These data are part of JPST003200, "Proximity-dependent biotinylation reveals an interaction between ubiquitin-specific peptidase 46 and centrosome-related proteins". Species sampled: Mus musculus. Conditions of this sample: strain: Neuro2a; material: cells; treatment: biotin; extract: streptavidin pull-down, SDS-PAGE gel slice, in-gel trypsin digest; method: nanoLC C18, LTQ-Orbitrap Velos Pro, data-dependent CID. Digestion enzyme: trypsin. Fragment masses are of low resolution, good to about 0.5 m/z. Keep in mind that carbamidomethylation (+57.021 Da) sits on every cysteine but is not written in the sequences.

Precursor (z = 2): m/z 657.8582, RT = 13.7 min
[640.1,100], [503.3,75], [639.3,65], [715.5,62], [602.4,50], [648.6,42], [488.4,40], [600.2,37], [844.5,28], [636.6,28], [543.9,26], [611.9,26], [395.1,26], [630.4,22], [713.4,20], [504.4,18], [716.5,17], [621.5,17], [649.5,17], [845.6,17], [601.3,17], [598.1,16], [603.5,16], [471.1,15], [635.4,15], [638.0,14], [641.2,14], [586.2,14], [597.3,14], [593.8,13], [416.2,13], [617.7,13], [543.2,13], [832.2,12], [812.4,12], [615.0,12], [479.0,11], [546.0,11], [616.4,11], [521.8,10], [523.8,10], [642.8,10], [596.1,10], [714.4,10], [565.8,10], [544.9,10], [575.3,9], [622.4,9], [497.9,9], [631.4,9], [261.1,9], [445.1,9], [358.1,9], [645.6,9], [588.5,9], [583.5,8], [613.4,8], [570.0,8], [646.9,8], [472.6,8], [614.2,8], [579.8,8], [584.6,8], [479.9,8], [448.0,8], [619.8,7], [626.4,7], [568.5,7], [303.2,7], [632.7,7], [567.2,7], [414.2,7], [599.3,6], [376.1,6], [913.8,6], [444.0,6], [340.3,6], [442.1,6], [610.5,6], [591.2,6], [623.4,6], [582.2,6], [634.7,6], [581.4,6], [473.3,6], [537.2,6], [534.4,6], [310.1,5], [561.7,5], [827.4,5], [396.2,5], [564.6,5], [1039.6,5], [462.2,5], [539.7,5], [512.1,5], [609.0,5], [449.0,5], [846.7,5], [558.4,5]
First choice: [Gln->pyro-Glu]-QLDMELVSIKR
Posterior probability: 0.99
Not ruled out: none close
Modified residues: cyclisation to pyroglutamate on the N-terminus
Molecular formula: C57H99N15O18S
Precursor error: +0.4 ppm
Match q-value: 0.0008
Protein match: REST corepressor 1 (Rcor1, Q8CFE3)
Position in protein: 334-344
Species: Mus musculus
Labelled peaks:
- y2+, 303.2
- b3+, 340.3
- y3+, 416.2
- b4+, 471.1
- y8++, 488.4
- y4+, 503.3
- y4+ M+1, 504.4
- y9++, 546.0
- b5-H2O+, 582.2
- b5+, 600.2
- b5+ M+1, 601.3
- y5+, 602.4
- y5+ M+1, 603.5
- parent-H2O++, 648.6
- b6+, 713.4
- b6+ M+1, 714.4
- y6+, 715.5
- y6+ M+1, 716.5
- b7+, 812.4
- y7+, 844.5
- y7+ M+1, 845.6